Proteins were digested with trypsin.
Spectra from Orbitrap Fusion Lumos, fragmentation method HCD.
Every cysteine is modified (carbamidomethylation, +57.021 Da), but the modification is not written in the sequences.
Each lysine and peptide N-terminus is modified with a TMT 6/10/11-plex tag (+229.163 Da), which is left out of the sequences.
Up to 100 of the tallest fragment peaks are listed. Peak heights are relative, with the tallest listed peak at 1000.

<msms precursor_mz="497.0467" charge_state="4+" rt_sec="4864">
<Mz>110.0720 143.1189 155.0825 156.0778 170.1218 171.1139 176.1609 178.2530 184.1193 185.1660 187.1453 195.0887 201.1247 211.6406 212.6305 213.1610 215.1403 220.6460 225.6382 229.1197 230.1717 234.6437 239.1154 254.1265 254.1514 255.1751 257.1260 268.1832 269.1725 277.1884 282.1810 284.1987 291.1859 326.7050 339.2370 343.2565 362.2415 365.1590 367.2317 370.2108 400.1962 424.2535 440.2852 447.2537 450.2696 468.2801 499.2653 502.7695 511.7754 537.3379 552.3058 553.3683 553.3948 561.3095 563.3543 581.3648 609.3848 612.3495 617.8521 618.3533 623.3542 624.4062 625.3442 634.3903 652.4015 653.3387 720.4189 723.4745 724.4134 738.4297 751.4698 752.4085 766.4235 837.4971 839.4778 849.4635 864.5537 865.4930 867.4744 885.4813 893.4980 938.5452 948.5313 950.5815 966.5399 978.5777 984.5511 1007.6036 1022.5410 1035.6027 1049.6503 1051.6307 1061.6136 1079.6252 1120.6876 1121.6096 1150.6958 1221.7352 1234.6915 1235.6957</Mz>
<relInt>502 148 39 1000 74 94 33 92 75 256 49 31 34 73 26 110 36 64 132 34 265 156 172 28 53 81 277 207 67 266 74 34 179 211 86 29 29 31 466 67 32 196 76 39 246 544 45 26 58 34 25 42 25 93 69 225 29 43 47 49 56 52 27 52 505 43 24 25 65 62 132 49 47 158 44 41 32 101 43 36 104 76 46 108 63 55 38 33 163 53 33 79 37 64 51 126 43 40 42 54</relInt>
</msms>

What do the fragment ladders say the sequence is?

Converting the precursor at m/z 497.0467 (4+) to neutral mass gives 1984.158 Da.

y ladder as read from the C-terminus, with water plus a proton (19.018) as the base:
y1 156.0778: +137.0600 = H
y2 257.1260: +101.0482 = T
y3 370.2108: +113.0848 = L/I
y? 623.3542: +253.1434 = a gap (could be P + R, in either order)
y? 893.4980: +270.1438 = a gap (could be N + R, in either order)
y? 1022.5410: +129.0430 = E
y? 1121.6096: +99.0686 = V
y? 1234.6915: +113.0819 = L/I
Delta mass, final y ion to intact peptide (MH+): 750.47 = an unread stretch

We read the b series from the N-terminus, starting from a proton (1.007):
b1 367.2317: +366.2244 = H with the terminal +229.16
b2 468.2801: +101.0484 = T
b3 581.3648: +113.0847 = L/I
b4 652.4015: +71.0367 = A
b5 751.4698: +99.0683 = V
b6 864.5537: +113.0839 = L/I

Putting the steps together: HTLAVLVE[270.1438 Da][253.1434 Da]LTH. This is not a full sequence. I and L are not distinguished.

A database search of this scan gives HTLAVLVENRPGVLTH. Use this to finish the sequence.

270.1438 = NR (calculated 270.144)
253.1434 = PGV (calculated 253.143)
The peptide's calculated mass is 1984.142 Da.

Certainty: 99%
Peak identities: y1 = 156.0778, b2 = 468.2801, b4 = 652.4015, imm H = 110.0720, b1 = 367.2317, y2 = 257.1260, tag ion = 230.1717, internal VL-CO = 185.1660, b2-H2O = 450.2696, b3 = 581.3648, b4²⁺ = 326.7050, b3²⁺ = 291.1859, y2-H2O = 239.1154, y9 = 1022.5410, b2²⁺ = 234.6437, internal AV-CO = 143.1189, b2-H2O²⁺ = 225.6382, b5 = 751.4698, y10 = 1121.6096, internal VL = 213.1610, y8 = 893.4980, internal AV = 171.1139, y10²⁺ = 561.3095, a1 = 339.2370, a2 = 440.2852, b1²⁺ = 184.1193, b3-H2O²⁺ = 282.1810, b3-H2O = 563.3543, y3 = 370.2108, y9²⁺ = 511.7754, y6 = 623.3542, y11 isotope = 1235.6957, internal PGV = 254.1514, b4-H2O = 634.3903, a4 = 624.4062, internal TL-CO = 187.1453, y11²⁺ isotope = 618.3533, y11²⁺ = 617.8521, internal VENR = 499.2653, y11 = 1234.6915, a3 = 553.3683, y8²⁺ = 447.2537, internal PG = 155.0825, internal TL = 215.1403, internal VE = 229.1197, internal LAV = 284.1987, internal VE-CO = 201.1247, internal ENR = 400.1962, b6 = 864.5537, y9-H2O²⁺ = 502.7695, a5 = 723.4745, y10-H2O²⁺ = 552.3058